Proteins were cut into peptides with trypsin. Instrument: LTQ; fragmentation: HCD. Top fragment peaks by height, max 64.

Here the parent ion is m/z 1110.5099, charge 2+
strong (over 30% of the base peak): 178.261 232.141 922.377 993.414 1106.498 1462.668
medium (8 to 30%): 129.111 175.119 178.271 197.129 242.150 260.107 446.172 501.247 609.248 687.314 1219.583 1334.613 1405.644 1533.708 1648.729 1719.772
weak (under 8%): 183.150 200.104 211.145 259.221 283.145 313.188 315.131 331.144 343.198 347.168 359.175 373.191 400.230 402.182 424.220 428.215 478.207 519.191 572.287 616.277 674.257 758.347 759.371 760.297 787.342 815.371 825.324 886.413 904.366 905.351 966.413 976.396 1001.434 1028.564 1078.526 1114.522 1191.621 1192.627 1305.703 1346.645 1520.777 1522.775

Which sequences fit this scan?
1. AAVMQADAGADIIAPSEMMDGR (99%)

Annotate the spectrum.
922.38: y8; 993.41: y9; 1106.50: y10; 1462.67: y14; 232.14: y2; 1334.61: y12; 1219.58: y11; 242.15: b3; 1533.71: y15; 1648.73: y16; 1719.77: y17; 1405.64: y13; 260.11: int. MQ; 687.31: b7; 609.25: y5; 446.17: int. MQAD; 501.25: b5; 175.12: y1; 1001.43: b11; 572.29: b6; 315.13: int. QAD; 373.19: b4; 886.41: b10; 331.14: int. MQA; 347.17: y3; 815.37: b9; 758.35: b8; 359.18: int. VMQ; 200.10: int. QA; 478.21: y4; 1114.52: b12; 905.35: y8-NH3; 904.37: y8-H2O; 976.40: y9-NH3; 825.32: y7

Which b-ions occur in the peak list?
b3, b4, b5, b6, b7, b8, b9, b10, b11 and b12.

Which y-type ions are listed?
y1, y2, y3, y4, y5, y7, y8, y9, y10, y11, y12, y13, y14, y15, y16 and y17.